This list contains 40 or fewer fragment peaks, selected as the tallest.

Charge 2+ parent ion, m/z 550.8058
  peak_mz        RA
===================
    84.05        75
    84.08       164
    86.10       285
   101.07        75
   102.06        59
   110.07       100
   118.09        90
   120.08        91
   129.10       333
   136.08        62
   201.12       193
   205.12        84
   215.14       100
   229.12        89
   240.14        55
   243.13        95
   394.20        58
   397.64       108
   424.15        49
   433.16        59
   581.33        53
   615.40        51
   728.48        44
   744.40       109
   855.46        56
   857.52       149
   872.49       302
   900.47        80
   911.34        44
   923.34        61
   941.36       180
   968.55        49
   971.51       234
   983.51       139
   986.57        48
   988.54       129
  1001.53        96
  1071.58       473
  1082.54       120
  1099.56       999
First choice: VEKYKFTSV (near certain, 99%)
Modifications: none | Chemical formula: C52H81N11O15 | Theoretical neutral mass: 1099.5914 Da | Mass error: +5.2 ppm | Bonds covered: 6 of 8 | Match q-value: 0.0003 | Organism: Homo sapiens | Order taken from the database: K5-T7
Fragment annotation: 84.05 is immonium E-H2O; 84.08 is immonium K-NH3; 102.06 is immonium E; 118.09 is y1; 120.08 is immonium F; 136.08 is immonium Y; 201.12 is a2; 205.12 is y2; 229.12 is b2; 581.33 is y5; 744.40 is y6; 855.46 is y7-NH3; 872.49 is y7; 1001.53 is y8
Another precursor seems to contribute: IEELNVRKV [z=2] - 243.13 is b2; 615.40 is y5; 728.48 is y6; 857.52 is y7; 986.57 is y8

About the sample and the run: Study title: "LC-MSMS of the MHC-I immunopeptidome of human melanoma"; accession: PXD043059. Biological source: Homo sapiens. The sample: extract: MHC class I immunoprecipitated peptides. Peptides analyzed as is, no protease digest. Instrument used: orbitrap.